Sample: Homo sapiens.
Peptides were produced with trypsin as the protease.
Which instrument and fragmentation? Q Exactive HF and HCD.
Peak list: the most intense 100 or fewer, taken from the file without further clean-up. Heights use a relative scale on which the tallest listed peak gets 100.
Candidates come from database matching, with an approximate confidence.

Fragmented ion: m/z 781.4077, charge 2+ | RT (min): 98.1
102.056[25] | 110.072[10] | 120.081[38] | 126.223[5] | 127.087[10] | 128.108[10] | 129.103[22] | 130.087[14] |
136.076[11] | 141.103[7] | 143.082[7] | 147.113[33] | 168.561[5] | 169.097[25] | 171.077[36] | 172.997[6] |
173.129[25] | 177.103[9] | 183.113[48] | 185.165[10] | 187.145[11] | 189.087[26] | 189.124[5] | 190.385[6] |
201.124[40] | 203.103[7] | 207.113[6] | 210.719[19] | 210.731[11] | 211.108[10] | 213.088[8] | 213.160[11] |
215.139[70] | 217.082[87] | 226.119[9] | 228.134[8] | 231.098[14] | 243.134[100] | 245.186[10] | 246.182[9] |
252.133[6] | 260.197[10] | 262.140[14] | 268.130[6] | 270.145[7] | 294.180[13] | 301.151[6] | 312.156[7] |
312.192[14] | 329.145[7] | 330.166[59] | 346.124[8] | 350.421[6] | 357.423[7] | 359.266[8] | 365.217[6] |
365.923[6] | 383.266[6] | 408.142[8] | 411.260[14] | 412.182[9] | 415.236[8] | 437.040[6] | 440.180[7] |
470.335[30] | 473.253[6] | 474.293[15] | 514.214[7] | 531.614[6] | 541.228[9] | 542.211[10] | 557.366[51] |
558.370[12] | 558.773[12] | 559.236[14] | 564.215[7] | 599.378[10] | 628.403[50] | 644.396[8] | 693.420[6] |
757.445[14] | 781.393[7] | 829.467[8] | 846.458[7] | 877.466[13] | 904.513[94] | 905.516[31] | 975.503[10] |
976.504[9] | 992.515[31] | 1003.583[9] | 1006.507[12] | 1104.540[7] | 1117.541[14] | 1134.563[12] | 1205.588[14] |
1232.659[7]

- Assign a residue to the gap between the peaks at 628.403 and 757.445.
  The residue mass of glutamate (E) is 129.043, which matches the gap of 129.042.

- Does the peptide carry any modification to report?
  The answer is no.

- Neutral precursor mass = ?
  It is 1560.801 Da, since (m/z − 1.00728) × 2 gives that value.

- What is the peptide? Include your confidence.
  VTEDNVFEAPTIVK, probability 99%

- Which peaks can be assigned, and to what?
  147.11: y1; 246.18: y2; 359.27: y3; 557.37: y5; 628.40: y6; 757.45: y7; 904.51: y8; 1003.58: y9; 1232.66: y11; 201.12: b2; 330.17: b3; 559.24: b5; 129.10: y1-H2O; 130.09: y1-NH3; 183.11: b2-H2O; 312.16: b3-H2O; 541.23: b5-H2O; 542.21: b5-NH3; 173.13: a2; 252.13: int. APT-H2O; 270.15: int. APT; 294.18: int. PTI-H2O; 312.19: int. PTI; 329.15: int. DNV; 346.12: int. TED; 411.26: int. PTIV; 102.06: Imm-E; 120.08: Imm-F; 558.37: y5 M+1; 905.52: y8 M+1

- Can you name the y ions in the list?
  y1, y2, y3, y5, y6, y7, y8, y9 and y11.

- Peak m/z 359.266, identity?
  The signal at m/z 359.266 is annotated y3: the last 3 residues (IVK), charge 1+.

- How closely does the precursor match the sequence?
  The error is -1.7 ppm, given a calculated m/z of 781.4090.